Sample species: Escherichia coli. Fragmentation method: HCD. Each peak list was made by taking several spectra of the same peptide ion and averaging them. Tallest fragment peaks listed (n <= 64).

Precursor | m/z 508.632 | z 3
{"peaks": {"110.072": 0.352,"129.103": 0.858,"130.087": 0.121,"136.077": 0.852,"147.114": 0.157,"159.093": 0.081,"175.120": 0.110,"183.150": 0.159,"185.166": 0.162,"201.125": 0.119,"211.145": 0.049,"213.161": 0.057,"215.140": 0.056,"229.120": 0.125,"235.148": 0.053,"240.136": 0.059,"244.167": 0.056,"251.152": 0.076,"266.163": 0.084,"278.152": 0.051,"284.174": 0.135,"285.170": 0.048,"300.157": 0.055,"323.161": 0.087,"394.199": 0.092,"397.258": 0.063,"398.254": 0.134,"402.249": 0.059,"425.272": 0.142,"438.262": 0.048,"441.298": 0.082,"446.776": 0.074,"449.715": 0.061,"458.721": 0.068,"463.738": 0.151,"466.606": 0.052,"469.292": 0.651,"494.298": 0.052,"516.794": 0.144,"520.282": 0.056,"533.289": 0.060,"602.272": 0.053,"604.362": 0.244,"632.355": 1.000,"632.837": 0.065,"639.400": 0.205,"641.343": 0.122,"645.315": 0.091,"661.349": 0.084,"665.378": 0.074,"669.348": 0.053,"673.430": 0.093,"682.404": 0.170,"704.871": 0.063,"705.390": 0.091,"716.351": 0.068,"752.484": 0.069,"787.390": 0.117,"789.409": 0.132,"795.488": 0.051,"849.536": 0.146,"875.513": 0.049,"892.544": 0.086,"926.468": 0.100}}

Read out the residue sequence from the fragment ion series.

The precursor ion (m/z 508.632, charge 3+) has a neutral mass of 1522.874 Da.

y ions, from the C-terminus, starting at water plus a proton (19.018):
y1 147.114: +128.096 = K
y2 284.174: +137.060 = H
y3 397.258: +113.084 = L/I
y5 682.404: +285.146 = a gap that could be E + R, or V + W
y6 795.488: +113.084 = L/I
y7 892.544: +97.056 = P
From the last y ion to the intact peptide (MH+): 631.34 = an unread stretch

Stepping through the b ions from the N-terminus, beginning from a proton (1.007):
b2 285.170: +284.163 = a gap that could be Q + R
b3 398.254: +113.084 = L/I
b4 469.292: +71.038 = A
b5 632.355: +163.063 = Y

That gives (284.163 Da)LAYPL(285.146 Da)LHK; these steps do not settle the rest. L stands for leucine or isoleucine, which have the same mass.

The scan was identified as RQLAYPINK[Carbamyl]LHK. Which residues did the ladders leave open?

- RQ: calculated 284.160, observed 284.163
- NK[Carbamyl]: calculated 285.144, observed 285.146
Its calculated mass is 1522.873 Da, and the precursor gives 1522.874.

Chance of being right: 99%
Marked peaks:
  147.114 y1
  284.174 y2
  397.258 y3
  682.404 y5
  795.488 y6
  892.544 y7
  446.776 y7++
  285.170 b2
  398.254 b3
  469.292 b4
  235.148 b4++
  632.355 b5
  129.103 y1-H2O
  130.087 y1-NH3
  266.163 y2-H2O
  665.378 y5-NH3
  875.513 y7-NH3
  438.262 y7-NH3++
  441.298 a4
  604.362 a5
  183.150 internal PI-CO
  211.145 internal PI
  251.152 internal LH
  110.072 immonium H
  136.077 immonium Y